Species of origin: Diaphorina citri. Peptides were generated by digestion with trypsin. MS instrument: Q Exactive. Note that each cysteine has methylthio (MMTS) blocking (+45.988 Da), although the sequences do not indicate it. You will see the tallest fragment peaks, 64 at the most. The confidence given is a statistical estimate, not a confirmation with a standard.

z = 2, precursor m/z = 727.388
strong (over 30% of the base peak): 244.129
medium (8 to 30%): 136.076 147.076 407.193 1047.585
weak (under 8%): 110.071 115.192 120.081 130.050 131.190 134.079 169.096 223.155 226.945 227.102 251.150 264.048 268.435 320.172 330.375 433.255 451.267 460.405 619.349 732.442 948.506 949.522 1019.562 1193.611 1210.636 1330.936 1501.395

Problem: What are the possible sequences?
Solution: {"HLSLPAISEVYPQ": 0.99}

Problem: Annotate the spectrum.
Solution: 244.129 [y2]; 147.076 [y1]; 136.076 [immonium Y]; 1047.585 [b10]; 407.193 [y3]; 1210.636 [b11]; 948.506 [b9]; 227.102 [y2-NH3]; 251.150 [b2]; 619.349 [b6]; 110.071 [immonium H]; 130.050 [y1-NH3]; 732.442 [b7]; 433.255 [b4-H2O]; 223.155 [a2]; 320.172 [b3-H2O]; 451.267 [b4]; 169.096 [internal PA]

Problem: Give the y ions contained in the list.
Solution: y1, y2 and y3.